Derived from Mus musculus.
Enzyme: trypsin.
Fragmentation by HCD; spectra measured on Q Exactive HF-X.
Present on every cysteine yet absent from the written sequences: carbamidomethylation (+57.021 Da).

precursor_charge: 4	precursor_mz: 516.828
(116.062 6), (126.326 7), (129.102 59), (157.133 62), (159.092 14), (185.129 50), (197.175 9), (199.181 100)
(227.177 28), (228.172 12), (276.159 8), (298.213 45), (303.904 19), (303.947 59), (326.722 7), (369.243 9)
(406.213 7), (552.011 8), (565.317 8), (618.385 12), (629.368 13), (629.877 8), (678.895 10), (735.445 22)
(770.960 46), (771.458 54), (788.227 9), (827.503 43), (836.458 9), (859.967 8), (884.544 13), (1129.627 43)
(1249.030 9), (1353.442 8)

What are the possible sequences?
  LLALLALVKPEVWTLKEK: 0.99

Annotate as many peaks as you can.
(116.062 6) ?, (126.326 7) ?, (129.102 59) y(1)-H2O, (157.133 62) int. LA-CO, (159.092 14) imm W, (185.129 50) int. LA, (197.175 9) ?, (199.181 100) a(2)
(227.177 28) b(2), (228.172 12) int. VK, (276.159 8) y(2), (298.213 45) b(3), (303.904 19) ?, (303.947 59) ?, (326.722 7) ?, (369.243 9) ?
(406.213 7) ?, (552.011 8) y(14)+++, (565.317 8) y(9)++, (618.385 12) y(5), (629.368 13) y(10)++, (629.877 8) ?, (678.895 10) y(11)++, (735.445 22) y(12)++
(770.960 46) y(13)++, (771.458 54) y(13)++ 13C, (788.227 9) ?, (827.503 43) y(14)++, (836.458 9) ?, (859.967 8) ?, (884.544 13) ?, (1129.627 43) y(9)
(1249.030 9) ?, (1353.442 8) ?

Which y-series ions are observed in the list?
y2, y5, y9, y10, y11, y12, y13 and y14.

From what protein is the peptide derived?
Proteasome activator complex subunit 2 (Psme2, P97372), residues 100 to 117.

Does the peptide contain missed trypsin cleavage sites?
The count is 1, after K16.

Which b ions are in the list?
b2 and b3.